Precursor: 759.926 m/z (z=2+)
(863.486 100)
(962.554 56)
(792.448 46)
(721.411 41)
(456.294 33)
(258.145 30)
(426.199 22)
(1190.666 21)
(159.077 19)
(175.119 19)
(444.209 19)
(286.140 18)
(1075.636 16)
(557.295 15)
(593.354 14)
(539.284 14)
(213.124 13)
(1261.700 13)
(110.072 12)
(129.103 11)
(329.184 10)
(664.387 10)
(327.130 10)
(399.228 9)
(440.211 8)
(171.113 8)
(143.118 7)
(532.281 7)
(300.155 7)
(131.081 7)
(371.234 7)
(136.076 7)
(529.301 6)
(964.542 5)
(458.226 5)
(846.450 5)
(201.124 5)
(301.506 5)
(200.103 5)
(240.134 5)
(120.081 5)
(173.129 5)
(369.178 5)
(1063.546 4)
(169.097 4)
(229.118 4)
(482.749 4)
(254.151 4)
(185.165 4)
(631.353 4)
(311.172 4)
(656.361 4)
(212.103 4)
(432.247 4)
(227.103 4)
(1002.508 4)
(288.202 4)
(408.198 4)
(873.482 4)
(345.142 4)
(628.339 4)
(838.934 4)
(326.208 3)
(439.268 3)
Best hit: SAVADLVAAGAHPALR
Match probability: 99%
Alternative assignments: none
Elemental formula: C66H111N21O20 | Calculated monoisotopic mass: 1517.8314 Da | Share of listed intensity explained: 83% | Bond coverage: 13 of 15 | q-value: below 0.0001 | Protein: Indole-3-glycerol phosphate synthase (trpC, A0ABY6I6V4) | Organism: Streptomyces peucetius | Residues the ladder does not order: S1-A2, P13-A14
Fragment ions: 863.486 -> y9; 962.554 -> y10; 792.448 -> y8; 721.411 -> y7; 456.294 -> y4; 258.145 -> b3; 426.199 -> b5-H2O; 1190.666 -> y12; 159.077 -> b2; 175.119 -> y1; 444.209 -> b5; 286.140 -> internal VAD; 1075.636 -> y11; 557.295 -> b6; 593.354 -> y5; 539.284 -> b6-H2O; 1261.700 -> y13; 110.072 -> H immonium; 329.184 -> b4; 664.387 -> y6; 399.228 -> internal VADL; 171.113 -> internal AV; 143.118 -> internal AV-CO; 532.281 -> b12(2+); 300.155 -> internal ADL; 131.081 -> a2; 529.301 -> a6; 846.450 -> y9-NH3; 201.124 -> internal DL-CO; 200.103 -> internal AAG; 240.134 -> b3-H2O; 1063.546 -> b12; 169.097 -> internal PA; 229.118 -> internal DL; 631.353 -> y13(2+); 311.172 -> b4-H2O; 656.361 -> b7; 432.247 -> y9(2+); 288.202 -> y2; 439.268 -> y4-NH3

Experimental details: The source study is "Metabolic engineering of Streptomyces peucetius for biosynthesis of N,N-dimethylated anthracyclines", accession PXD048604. Species sampled: Streptomyces peucetius subsp. caesius. Enzymatic digestion was performed using trypsin. Spectra were recorded on Q Exactive HF using HCD fragmentation.